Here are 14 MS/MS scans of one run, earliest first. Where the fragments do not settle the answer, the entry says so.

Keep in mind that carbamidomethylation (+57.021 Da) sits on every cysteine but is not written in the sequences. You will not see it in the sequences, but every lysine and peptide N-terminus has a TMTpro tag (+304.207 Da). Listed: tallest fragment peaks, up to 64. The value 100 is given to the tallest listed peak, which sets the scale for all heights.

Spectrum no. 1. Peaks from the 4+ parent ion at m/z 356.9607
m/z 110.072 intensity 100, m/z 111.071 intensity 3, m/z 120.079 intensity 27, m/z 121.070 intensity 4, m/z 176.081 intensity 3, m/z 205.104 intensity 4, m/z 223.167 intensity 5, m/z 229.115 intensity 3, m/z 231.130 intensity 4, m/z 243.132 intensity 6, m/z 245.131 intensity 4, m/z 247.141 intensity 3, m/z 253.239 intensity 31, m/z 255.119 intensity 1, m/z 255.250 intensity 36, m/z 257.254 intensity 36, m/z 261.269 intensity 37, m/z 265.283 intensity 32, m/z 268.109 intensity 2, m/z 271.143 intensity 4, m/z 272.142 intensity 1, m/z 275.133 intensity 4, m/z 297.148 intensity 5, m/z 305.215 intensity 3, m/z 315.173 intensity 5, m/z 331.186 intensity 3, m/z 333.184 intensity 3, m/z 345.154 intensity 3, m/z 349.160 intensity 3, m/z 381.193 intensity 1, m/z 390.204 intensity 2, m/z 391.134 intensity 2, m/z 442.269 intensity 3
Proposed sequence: no reliable match

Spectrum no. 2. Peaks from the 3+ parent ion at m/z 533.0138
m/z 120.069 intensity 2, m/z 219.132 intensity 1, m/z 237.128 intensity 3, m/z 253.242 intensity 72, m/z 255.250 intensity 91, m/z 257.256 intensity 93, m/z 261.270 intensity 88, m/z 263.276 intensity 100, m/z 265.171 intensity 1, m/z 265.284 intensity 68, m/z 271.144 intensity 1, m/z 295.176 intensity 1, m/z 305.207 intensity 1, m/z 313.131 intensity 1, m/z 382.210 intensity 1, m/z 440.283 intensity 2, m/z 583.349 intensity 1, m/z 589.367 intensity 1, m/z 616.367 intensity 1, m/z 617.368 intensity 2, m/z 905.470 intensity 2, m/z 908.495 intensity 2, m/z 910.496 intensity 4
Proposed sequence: none found

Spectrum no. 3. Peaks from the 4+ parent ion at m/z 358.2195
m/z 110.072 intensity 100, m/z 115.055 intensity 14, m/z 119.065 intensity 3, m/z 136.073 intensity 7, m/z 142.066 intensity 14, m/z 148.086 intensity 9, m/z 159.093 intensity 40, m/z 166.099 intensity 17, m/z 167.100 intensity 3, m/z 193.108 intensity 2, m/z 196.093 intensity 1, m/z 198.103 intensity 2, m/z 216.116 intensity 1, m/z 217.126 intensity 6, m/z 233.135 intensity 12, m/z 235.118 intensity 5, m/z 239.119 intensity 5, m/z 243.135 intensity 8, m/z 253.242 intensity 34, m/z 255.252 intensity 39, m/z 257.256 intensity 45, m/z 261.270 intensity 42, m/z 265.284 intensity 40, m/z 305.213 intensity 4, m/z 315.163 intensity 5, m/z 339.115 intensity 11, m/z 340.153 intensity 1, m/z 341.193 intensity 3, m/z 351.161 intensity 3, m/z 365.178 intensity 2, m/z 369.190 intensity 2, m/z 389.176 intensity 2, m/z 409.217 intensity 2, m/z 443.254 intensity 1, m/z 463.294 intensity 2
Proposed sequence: no peptide assigned

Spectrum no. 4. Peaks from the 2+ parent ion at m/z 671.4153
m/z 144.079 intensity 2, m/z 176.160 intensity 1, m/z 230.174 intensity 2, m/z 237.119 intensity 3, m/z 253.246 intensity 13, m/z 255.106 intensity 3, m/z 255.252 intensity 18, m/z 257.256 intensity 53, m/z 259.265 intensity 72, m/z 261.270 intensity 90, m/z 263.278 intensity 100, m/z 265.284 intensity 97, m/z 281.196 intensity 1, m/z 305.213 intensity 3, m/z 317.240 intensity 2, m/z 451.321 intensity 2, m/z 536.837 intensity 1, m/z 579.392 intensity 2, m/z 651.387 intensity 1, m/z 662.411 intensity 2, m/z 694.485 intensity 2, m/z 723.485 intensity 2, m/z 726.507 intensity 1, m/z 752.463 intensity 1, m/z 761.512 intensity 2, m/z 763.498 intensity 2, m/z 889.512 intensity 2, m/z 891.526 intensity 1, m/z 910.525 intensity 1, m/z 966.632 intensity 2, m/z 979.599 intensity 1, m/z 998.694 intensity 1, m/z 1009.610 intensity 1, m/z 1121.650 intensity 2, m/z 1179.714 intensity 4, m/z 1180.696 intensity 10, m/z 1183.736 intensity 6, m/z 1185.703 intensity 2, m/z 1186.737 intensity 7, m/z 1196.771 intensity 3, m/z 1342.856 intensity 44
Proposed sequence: no peptide assigned

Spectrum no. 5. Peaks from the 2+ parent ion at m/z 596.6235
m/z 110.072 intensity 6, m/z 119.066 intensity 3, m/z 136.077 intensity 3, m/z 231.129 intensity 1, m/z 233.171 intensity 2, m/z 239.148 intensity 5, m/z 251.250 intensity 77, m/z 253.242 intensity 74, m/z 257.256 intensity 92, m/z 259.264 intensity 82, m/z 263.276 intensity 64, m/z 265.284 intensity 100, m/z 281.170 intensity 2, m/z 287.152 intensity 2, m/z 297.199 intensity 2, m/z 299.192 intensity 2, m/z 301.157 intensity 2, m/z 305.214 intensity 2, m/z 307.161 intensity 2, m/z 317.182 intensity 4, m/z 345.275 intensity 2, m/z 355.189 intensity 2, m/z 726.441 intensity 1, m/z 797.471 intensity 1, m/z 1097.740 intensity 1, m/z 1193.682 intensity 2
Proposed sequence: unknown

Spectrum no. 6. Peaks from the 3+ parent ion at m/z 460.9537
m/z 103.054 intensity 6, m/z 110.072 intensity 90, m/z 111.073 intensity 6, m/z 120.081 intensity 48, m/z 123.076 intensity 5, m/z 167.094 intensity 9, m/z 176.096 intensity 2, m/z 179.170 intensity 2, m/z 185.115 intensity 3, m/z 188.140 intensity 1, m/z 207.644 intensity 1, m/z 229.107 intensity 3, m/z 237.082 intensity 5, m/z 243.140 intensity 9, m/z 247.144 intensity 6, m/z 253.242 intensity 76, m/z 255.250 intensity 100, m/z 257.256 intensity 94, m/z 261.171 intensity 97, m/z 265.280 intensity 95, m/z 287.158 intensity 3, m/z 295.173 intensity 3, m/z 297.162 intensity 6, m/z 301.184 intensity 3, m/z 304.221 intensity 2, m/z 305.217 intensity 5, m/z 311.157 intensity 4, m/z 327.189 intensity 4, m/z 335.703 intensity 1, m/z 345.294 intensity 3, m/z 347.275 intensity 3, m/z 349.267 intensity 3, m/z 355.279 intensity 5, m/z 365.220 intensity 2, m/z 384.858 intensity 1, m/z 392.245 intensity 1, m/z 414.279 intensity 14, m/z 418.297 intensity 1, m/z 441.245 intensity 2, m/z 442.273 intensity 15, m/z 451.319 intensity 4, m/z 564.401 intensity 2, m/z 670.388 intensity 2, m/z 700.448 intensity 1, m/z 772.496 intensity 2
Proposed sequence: TLLIFRNIS, 50% or HSVTSLK isolated at M+1, 5%
Another sequence also explains some of the peaks.
Fragment matches, taking the likeliest candidate: 120.081 immonium F, 305.217 cleaved tag

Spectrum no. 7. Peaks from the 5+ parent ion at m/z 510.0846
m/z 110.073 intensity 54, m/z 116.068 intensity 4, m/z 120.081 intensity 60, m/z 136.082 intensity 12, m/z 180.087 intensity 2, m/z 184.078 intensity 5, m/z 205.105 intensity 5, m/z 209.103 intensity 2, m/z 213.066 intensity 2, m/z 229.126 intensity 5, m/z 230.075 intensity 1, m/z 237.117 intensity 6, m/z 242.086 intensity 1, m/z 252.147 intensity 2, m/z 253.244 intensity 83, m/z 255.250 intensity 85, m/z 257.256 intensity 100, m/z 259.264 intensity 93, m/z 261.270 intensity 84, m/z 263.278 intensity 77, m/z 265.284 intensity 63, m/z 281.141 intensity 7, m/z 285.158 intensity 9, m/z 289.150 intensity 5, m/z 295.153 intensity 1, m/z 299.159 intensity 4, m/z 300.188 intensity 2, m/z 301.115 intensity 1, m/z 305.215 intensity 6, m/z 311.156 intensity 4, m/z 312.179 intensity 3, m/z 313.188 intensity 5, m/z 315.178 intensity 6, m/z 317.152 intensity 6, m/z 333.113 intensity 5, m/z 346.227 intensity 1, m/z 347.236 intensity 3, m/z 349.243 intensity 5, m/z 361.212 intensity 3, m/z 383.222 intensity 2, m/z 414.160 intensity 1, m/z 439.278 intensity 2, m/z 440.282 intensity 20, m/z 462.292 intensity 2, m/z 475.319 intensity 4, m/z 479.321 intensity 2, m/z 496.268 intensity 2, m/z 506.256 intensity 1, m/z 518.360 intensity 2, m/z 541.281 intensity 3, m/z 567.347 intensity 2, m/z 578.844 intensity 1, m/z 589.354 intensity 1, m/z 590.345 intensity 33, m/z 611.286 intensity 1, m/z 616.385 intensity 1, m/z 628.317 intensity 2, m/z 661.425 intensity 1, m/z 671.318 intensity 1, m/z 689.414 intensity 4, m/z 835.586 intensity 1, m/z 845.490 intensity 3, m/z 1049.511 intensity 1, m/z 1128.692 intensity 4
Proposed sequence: not identified

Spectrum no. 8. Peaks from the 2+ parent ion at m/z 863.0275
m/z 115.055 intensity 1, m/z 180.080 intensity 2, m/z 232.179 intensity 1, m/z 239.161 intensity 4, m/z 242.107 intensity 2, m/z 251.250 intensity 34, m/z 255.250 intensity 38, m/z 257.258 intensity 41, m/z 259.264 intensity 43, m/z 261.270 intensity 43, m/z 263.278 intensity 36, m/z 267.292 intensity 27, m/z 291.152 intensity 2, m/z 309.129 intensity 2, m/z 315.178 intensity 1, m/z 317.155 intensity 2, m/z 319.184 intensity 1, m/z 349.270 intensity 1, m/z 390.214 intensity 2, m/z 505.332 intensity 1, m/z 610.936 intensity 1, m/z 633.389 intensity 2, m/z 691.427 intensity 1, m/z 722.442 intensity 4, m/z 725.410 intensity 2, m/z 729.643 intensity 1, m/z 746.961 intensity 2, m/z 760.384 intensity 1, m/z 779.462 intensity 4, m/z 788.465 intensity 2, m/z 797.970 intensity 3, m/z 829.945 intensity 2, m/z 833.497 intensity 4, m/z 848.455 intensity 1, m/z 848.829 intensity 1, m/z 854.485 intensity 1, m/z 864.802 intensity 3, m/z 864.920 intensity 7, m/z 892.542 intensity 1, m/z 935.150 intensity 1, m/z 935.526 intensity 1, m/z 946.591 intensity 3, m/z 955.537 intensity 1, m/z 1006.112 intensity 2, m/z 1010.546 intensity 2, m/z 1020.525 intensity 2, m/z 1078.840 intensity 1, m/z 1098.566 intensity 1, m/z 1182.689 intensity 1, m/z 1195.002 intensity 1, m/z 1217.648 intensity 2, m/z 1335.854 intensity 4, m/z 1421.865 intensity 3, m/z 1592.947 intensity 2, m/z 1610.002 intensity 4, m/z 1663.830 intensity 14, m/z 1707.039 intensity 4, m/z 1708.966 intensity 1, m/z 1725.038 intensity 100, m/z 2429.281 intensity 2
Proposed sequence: SLQSLLGPSSK, 45%
Fragment matches: 505.332 b2, 633.389 b3, 722.442 y4, 779.462 y5, 833.497 b5, 892.542 y6, 946.591 b6, 1725.038 precursor

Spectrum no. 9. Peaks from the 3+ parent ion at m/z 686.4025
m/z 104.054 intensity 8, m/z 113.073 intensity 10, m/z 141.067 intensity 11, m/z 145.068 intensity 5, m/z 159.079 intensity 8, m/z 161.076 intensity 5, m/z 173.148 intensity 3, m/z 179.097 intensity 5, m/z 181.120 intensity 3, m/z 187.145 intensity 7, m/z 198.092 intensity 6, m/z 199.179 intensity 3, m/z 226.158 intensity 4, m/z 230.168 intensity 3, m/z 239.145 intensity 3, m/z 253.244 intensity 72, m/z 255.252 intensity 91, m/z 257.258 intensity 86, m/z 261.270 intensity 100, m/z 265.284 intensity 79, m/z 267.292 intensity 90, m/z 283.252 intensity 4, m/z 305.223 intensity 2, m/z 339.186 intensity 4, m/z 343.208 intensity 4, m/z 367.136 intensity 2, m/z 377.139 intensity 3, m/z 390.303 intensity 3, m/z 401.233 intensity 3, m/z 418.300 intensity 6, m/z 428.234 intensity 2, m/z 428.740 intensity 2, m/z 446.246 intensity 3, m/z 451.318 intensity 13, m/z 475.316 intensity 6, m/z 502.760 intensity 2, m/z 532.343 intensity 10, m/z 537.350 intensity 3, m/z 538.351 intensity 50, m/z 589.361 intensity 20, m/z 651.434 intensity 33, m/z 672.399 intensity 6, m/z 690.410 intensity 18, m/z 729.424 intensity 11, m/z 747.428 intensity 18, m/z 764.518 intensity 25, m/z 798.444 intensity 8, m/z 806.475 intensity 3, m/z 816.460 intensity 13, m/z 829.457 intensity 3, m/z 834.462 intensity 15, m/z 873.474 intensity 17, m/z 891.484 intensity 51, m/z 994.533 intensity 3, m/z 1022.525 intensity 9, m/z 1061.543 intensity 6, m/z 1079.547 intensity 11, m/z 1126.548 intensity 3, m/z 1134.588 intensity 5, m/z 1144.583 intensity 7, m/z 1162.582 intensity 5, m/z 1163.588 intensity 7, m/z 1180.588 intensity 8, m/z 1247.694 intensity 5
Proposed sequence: not identified

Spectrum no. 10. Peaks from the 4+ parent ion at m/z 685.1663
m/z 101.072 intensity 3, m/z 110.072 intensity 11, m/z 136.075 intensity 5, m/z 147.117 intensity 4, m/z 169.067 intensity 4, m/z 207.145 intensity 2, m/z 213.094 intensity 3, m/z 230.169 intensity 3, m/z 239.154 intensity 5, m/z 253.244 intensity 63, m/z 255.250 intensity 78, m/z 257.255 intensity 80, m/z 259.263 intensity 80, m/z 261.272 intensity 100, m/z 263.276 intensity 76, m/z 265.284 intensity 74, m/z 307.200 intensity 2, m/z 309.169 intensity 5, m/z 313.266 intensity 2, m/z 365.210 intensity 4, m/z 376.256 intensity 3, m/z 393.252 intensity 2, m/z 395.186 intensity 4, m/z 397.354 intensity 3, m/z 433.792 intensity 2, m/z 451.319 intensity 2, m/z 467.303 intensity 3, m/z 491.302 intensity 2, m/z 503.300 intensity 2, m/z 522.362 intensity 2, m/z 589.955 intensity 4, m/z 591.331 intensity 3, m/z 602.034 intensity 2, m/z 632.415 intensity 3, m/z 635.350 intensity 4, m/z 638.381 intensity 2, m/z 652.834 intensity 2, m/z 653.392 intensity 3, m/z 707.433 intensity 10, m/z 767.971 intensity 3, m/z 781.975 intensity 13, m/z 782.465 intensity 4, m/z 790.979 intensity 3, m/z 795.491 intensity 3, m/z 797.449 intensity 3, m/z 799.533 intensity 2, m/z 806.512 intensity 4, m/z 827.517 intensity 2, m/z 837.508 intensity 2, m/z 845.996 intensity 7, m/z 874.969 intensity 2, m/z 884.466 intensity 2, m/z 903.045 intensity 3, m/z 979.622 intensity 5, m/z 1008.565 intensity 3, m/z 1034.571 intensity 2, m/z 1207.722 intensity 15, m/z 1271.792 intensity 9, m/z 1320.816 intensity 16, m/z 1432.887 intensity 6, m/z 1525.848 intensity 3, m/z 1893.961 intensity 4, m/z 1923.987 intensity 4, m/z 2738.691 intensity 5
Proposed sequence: KQNLDLLEQLQVANAK, 90%
Precursor error: +1.5 ppm
Matched intensity: 10%
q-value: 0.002
Fragment matches: 101.072 immonium Q, 451.319 y1, 522.362 y2, 707.433 y4, 781.975 b8++, 806.512 y5, 845.996 b9++, 979.622 b3, 1207.722 b5, 1320.816 b6

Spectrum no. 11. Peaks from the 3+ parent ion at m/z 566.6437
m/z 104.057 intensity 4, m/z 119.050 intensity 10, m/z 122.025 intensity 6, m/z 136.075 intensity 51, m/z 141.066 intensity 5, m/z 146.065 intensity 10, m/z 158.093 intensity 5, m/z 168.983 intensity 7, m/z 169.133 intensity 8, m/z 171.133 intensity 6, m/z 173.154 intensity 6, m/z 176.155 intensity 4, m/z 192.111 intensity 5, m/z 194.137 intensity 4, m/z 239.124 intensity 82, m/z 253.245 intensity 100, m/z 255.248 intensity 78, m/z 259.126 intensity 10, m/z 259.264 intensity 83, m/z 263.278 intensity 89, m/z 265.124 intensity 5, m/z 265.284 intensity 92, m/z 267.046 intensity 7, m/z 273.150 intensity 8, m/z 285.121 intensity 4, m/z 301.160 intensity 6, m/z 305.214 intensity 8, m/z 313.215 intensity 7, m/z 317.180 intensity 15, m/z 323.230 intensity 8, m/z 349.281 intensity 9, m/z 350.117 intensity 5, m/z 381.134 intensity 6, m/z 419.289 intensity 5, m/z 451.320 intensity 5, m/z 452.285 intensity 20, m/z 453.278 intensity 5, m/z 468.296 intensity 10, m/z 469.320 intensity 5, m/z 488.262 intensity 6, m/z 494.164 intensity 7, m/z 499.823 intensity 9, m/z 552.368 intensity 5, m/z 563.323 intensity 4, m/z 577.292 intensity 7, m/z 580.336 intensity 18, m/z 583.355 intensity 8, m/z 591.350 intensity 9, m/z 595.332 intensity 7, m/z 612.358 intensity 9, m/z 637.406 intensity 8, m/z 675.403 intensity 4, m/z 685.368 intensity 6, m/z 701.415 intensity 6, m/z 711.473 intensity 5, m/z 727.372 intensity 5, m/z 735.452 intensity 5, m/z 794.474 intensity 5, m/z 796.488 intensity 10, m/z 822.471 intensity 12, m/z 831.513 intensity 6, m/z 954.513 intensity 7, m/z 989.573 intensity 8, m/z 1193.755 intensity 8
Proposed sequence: FQLEMYMK, 45%
Fragment matches: 136.075 immonium Y, 305.214 cleaved tag, 451.320 y1, 452.285 b1, 563.323 b2-NH3, 580.336 b2, 675.403 b3-H2O, 794.474 a4, 822.471 b4

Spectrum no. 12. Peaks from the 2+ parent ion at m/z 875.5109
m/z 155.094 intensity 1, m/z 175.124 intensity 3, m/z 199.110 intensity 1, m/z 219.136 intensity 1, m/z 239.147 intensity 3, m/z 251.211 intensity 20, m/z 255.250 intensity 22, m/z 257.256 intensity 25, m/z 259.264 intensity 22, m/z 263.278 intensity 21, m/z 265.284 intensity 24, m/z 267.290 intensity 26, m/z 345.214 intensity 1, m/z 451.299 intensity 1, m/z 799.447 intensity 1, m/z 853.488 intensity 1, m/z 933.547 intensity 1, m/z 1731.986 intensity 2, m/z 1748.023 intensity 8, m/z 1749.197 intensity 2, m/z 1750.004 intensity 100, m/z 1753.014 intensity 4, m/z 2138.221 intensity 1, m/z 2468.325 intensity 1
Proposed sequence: LDVSITPTSLLMR, 60%
Fragment matches: 799.447 y7-H2O, 933.547 b6, 1750.004 precursor

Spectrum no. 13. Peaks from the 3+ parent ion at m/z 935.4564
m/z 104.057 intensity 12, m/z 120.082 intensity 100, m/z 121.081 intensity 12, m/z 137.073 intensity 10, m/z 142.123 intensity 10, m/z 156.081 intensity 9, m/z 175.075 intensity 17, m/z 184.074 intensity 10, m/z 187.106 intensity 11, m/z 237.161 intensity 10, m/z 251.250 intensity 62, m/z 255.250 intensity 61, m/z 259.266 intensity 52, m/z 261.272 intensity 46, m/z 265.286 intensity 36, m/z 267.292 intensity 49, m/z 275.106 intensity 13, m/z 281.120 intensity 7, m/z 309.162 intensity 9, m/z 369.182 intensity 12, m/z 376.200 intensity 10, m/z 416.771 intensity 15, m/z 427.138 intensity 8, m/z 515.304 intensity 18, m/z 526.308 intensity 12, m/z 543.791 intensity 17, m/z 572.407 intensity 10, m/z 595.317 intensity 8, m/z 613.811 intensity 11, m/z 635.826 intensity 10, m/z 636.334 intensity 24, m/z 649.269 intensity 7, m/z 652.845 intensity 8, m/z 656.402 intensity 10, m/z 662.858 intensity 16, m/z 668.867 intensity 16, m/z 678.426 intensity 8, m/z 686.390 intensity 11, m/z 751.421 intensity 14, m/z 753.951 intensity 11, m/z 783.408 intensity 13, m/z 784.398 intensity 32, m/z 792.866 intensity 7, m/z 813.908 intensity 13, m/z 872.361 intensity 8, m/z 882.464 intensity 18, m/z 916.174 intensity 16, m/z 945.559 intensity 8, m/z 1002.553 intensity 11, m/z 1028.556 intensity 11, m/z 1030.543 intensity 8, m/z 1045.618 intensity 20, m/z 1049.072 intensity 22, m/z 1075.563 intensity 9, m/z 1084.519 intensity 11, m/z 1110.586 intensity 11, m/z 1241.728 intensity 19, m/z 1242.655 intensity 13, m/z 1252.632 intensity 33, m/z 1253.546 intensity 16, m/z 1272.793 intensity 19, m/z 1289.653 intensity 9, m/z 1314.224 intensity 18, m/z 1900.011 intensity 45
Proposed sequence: AMEFVFGTTFVCNNMDNAK, 40%
Fragment matches: 120.082 immonium F, 636.334 b3, 751.421 y4, 783.408 b4, 882.464 b5, 1253.546 y8-NH3

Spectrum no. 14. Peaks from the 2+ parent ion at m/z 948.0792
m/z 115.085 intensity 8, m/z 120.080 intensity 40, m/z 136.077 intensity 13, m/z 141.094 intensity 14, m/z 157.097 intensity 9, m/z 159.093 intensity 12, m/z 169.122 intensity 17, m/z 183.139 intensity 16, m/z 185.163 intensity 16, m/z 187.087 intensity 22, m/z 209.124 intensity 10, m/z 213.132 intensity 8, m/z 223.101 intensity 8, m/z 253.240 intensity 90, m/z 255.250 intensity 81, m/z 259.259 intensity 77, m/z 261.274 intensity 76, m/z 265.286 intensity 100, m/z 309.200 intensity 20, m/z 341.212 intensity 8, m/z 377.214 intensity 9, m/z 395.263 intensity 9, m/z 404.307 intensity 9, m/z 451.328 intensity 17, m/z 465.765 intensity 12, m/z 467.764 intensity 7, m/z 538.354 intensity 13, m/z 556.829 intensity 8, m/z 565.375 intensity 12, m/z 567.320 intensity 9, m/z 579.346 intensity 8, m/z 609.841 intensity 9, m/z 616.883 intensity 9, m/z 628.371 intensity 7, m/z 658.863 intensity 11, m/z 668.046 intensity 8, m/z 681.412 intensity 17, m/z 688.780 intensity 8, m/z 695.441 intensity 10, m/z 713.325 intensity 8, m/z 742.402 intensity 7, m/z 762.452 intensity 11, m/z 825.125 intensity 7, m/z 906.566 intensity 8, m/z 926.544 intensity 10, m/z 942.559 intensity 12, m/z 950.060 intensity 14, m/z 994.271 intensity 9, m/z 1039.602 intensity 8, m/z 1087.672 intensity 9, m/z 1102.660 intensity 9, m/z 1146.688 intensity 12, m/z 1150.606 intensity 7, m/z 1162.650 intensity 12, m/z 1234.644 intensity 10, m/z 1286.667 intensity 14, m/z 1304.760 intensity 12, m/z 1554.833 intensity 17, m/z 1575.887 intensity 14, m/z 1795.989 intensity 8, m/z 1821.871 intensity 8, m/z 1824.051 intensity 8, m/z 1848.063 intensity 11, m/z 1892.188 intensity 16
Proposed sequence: no confident match

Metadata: Sample origin: Cricetulus griseus. Experimental condition: run type: fraction series; strain: CHO-K1 GS; material: cells; extract: tryptic peptides, high pH reversed-phase fraction; fraction: fraction 4. Protein cleavage by trypsin. Data were collected on timsTOF Pro.